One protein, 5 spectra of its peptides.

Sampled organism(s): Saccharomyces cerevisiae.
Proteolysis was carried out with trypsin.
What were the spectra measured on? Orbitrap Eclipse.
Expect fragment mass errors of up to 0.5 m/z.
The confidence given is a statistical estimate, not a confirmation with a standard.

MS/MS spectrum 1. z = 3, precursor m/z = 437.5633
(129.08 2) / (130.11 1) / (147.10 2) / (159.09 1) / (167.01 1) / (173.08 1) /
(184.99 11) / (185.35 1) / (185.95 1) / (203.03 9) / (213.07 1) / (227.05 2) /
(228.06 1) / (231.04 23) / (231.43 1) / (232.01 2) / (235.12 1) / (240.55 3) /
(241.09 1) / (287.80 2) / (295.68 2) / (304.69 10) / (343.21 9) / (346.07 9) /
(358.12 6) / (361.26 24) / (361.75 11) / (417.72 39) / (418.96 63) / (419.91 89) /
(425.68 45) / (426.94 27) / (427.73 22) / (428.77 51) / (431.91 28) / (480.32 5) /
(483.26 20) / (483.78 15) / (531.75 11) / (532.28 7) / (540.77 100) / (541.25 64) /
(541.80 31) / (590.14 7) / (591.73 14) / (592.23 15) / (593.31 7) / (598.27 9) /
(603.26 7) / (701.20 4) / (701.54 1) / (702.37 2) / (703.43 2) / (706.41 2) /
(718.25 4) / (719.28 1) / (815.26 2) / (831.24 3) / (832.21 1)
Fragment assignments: 304.69 is y5++; 417.72 is y7++; 483.26 is y8++; 540.77 is y9++; 598.27 is y10++; 231.04 is b2; 346.07 is b3; 590.14 is b5; 343.21 is b6-H2O++; 203.03 is a2; 361.26 is y6++ or y9+++; 431.91 is prec-H2O+++
Putative IDs: {"DDDMLLHPVKK": "confident"}

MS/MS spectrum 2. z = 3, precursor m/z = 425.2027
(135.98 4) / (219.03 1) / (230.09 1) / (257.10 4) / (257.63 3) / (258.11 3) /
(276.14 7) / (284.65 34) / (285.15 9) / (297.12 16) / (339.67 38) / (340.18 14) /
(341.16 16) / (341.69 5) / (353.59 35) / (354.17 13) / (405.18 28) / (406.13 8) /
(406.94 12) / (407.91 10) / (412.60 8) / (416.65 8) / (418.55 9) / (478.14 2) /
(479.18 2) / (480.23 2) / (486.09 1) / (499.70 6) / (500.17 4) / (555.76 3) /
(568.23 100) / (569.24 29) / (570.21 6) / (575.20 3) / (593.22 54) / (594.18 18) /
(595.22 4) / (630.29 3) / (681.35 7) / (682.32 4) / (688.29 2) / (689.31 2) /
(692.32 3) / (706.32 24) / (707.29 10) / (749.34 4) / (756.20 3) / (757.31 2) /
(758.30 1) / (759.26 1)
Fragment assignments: 276.14 is y2; 405.18 is y3; 568.23 is y4; 284.65 is y4++; 681.35 is y5; 341.16 is y5++; 478.14 is b4; 593.22 is b5; 297.12 is b5++; 706.32 is b6; 353.59 is b6++; 499.70 is b8++; 575.20 is b5-H2O; 688.29 is b6-H2O; 689.31 is b6-NH3; 406.13 is y3 iso1; 569.24 is y4 iso1; 594.18 is b5 iso1; 682.32 is y5 iso1; 707.29 is b6 iso1
Putative IDs: {"YKDADIYEEK": "confident"}

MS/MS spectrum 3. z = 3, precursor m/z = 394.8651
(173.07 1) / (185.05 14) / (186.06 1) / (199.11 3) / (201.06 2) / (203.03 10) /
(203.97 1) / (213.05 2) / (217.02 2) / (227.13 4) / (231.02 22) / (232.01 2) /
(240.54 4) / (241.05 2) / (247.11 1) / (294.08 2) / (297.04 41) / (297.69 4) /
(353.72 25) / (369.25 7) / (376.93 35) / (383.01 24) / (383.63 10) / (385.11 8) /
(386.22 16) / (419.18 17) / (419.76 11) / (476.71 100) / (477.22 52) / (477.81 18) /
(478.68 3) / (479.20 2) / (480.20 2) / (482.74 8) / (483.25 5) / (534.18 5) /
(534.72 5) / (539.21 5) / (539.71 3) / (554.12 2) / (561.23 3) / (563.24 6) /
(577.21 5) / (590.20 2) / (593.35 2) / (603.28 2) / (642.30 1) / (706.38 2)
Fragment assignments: 593.35 is y5; 297.04 is y5++; 706.38 is y6; 353.72 is y6++; 419.18 is y7++; 476.71 is y8++; 534.18 is y9++; 231.02 is b2; 590.20 is b5; 213.05 is b2-H2O; 203.03 is a2
Putative IDs: {"DDDMLLHPVK": "confident"}

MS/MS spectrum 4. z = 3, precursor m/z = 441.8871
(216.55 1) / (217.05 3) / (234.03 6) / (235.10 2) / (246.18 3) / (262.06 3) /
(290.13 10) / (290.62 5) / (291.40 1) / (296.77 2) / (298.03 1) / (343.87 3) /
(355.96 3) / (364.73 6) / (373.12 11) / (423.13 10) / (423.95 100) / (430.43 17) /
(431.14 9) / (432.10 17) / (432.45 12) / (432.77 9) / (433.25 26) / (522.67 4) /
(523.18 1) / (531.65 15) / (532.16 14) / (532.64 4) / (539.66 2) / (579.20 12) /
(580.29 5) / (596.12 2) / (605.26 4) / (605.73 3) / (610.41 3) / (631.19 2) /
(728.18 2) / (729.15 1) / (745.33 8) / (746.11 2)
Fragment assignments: 246.18 is y2; 432.10 is y3; 579.20 is y4; 290.13 is y4++; 531.65 is y8++; 605.26 is y9++; 262.06 is b2; 745.33 is b6; 234.03 is a2; 373.12 is b6++ or b3-NH3; 580.29 is y4 iso1
Putative IDs: {"NFKEPEFWAR": "confident"}

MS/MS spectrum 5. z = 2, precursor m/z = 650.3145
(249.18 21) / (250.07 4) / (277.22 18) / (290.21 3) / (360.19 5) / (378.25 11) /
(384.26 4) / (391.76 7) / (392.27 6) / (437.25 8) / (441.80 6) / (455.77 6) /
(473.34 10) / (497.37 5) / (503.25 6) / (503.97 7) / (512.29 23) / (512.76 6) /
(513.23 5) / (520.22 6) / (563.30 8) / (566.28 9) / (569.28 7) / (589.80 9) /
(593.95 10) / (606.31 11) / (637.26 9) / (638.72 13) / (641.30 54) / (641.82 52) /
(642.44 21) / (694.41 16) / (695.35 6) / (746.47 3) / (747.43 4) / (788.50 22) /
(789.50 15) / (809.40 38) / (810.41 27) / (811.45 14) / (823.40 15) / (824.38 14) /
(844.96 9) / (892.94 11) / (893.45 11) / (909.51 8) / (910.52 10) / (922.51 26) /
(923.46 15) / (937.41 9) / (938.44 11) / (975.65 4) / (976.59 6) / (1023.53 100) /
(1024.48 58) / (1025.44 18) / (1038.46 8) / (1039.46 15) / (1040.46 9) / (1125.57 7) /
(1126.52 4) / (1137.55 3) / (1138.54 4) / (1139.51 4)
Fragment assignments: 290.21 is y2; 437.25 is y3; 566.28 is y4; 694.41 is y5; 809.40 is y6; 922.51 is y7; 1023.53 is y8; 512.29 is y8++; 277.22 is b2; 378.25 is b3; 606.31 is b5; 1125.57 is b9; 503.25 is y8-H2O++; 360.19 is b3-H2O; 473.34 is b4-H2O; 249.18 is a2; 641.30 is prec-H2O++; 695.35 is y5 iso1; 923.46 is y7 iso1; 1024.48 is y8 iso1; 1126.52 is b9 iso1
Putative IDs: {"YLTLDQEFDR": "confident"}

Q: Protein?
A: General transcription and DNA repair factor IIH subunit TFB1 (TFB1, P32776).

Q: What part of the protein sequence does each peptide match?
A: YKDADIYEEK (111-120), NFKEPEFWAR (277-286), YLTLDQEFDR (314-323), DDDMLLHPVK (325-334), DDDMLLHPVKK (325-335).

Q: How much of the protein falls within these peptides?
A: Coverage 6% (41/642 residues).